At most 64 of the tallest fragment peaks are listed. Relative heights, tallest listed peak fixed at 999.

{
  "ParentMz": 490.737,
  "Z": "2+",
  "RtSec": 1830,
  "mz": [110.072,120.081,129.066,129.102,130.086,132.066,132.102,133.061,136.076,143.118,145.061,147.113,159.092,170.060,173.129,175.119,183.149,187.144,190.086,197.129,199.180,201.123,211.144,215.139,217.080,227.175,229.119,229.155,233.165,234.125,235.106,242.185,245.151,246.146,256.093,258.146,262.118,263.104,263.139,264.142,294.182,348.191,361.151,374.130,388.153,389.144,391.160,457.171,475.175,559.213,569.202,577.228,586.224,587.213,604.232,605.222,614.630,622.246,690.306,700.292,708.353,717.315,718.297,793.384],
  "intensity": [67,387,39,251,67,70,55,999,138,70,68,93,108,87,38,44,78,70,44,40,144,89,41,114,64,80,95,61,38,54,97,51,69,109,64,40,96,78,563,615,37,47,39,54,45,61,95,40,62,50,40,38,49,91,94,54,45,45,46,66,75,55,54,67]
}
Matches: {"TDGNSFLIN": 0.99}
PTMs: none
Formula: C42H65N11O16
Calculated mass: 979.4611 Da
Explained intensity: 34%
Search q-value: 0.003
From protein: Elongation factor 2 (EFT1, P32324)
Protein positions: 93-101
Organism: Saccharomyces cerevisiae
Neutral mass: 979.459 Da
Ions assigned: y1 = 133.061, immonium F = 120.081, y2 = 246.146, y2-NH3 = 229.119, b6-H2O = 604.232, b2 = 217.080, b3-H2O = 256.093, b5 = 475.175, b7-H2O = 717.315, b7-NH3 = 718.297, internal-DGNS = 374.130, b6-NH3 = 605.222, internal-SFL = 348.191, b4 = 388.153, b6 = 622.246, b5-H2O = 457.171

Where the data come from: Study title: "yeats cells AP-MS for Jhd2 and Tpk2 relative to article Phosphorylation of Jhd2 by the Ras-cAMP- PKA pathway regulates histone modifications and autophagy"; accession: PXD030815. The analysed material came from Saccharomyces cerevisiae. Sample conditions: material: affinity-purified protein complexes from cell lysate; medium: YPD rich medium; time: grown to OD600 1.0; extract: anti-FLAG or IgG bead affinity purification, on-bead trypsin digest. Digestion: trypsin. Measured on Q Exactive HF (HCD).